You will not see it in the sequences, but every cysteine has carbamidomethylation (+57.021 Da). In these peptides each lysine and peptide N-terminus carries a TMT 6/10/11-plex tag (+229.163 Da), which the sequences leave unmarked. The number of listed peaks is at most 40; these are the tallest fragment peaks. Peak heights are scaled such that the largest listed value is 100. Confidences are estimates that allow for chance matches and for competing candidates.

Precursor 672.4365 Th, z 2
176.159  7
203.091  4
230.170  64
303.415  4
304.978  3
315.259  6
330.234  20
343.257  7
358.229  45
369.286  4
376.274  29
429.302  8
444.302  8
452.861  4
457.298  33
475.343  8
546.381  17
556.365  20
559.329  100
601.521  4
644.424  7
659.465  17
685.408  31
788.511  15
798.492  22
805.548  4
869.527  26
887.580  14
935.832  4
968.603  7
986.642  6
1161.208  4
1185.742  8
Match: QVVELAVK
How sure: 99%
PTMs: only the fixed ones
Molecular formula: C56[13C]8H112N12[15N]2O16
Theoretical neutral mass: 1342.8590 Da
Share of listed intensity explained: 68%
Bond coverage: 7 of 7
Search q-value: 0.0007
Protein match: Citron Rho-interacting kinase (CIT, O14578)
Protein positions: 1087-1094
Precursor neutral mass: 1342.858 Da
What each peak is:
176.159  7 "unassigned"
203.091  4 "unassigned"
230.170  64 "whole tag"
303.415  4 "unassigned"
304.978  3 "unassigned"
315.259  6 "unassigned"
330.234  20 "y4++"
343.257  7 "unassigned"
358.229  45 "b1"
369.286  4 "unassigned"
376.274  29 "y1"
429.302  8 "a2"
444.302  8 "unassigned"
452.861  4 "unassigned"
457.298  33 "b2"
475.343  8 "y2"
546.381  17 "y3"
556.365  20 "b3"
559.329  100 "unassigned"
601.521  4 "unassigned"
644.424  7 "unassigned"
659.465  17 "y4"
685.408  31 "b4"
788.511  15 "y5"
798.492  22 "b5"
805.548  4 "unassigned"
869.527  26 "b6"
887.580  14 "y6"
935.832  4 "unassigned"
968.603  7 "b7"
986.642  6 "y7"
1161.208  4 "unassigned"
1185.742  8 "unassigned"

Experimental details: Sample: Homo sapiens. Cleavage enzyme: trypsin.